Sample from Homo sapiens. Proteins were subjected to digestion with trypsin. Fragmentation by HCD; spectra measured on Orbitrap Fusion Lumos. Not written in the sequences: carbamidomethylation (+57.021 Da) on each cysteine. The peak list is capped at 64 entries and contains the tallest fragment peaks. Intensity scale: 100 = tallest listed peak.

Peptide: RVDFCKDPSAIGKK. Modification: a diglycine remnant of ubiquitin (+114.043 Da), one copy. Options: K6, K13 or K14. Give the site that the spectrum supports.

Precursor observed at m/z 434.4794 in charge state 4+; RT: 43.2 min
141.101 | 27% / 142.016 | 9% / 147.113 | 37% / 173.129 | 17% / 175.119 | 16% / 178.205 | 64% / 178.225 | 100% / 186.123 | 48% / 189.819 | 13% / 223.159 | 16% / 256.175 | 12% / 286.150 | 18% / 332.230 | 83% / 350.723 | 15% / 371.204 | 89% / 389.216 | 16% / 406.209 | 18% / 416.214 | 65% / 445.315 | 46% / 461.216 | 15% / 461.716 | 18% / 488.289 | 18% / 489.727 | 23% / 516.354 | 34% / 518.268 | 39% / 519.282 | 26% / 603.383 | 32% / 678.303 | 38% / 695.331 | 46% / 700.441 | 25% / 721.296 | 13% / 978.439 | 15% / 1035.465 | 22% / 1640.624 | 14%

y3+ at 332.230, y4+ at 445.315 and y5+ at 516.354 will fit K6 but will not fit K13. A modification at K6 accounts for y1+ at 147.113, y3+ at 332.230 and y4+ at 445.315, whereas one at K14 does not. Result: site K6, RVDFCK(+114.04)DPSAIGKK.

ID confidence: 99%
What each peak is: 371.20 (b3+), 332.23 (y3+), 186.12 (internal-GK), 445.32 (y4+), 518.27 (b4+), 678.30 (b5+), 147.11 (y1+), 516.35 (y5+), 603.38 (y6+), 700.44 (y7+), 1035.47 (b7+), 223.16 (y4++), 350.72 (y7++), 256.18 (b2+)